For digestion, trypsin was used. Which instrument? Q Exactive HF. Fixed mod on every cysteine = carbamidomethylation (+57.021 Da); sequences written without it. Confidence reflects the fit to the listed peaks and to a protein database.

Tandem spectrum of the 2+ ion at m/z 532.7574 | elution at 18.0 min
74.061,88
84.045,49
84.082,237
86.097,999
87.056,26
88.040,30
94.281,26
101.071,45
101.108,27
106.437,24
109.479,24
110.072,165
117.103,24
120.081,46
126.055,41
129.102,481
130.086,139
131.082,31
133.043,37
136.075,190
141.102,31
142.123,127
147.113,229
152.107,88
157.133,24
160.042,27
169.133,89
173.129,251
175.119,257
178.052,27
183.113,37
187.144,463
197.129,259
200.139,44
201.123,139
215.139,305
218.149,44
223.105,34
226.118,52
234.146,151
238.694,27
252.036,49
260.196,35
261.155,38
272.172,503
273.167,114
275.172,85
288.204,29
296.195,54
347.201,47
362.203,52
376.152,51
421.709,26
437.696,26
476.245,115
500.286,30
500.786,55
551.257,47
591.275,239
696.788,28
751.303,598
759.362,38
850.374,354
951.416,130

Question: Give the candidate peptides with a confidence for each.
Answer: LTVCDNSGAK
Confidence: firm
Could also be: none

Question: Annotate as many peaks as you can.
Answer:
T immonium: 74.061
K-NH3 immonium: 84.082
L/I immonium: 86.097
N immonium: 87.056
D immonium: 88.040
K immonium: 101.108
y1-H2O: 129.102
y1-NH3: 130.086
C(cam) immonium: 133.043
y1: 147.113
a2: 187.144
b2-H2O: 197.129
y2-H2O: 200.139
y2-NH3: 201.123
b2: 215.139
y2: 218.149
y3: 275.172
b3-H2O: 296.195
y4: 362.203
y7²⁺: 376.152
y5: 476.245
y6: 591.275
y7: 751.303
y8: 850.374
y9: 951.416

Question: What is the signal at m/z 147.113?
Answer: Assignment for m/z 147.113: y1, i.e. the last residue (K), charge 1+.

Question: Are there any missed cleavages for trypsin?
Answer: No.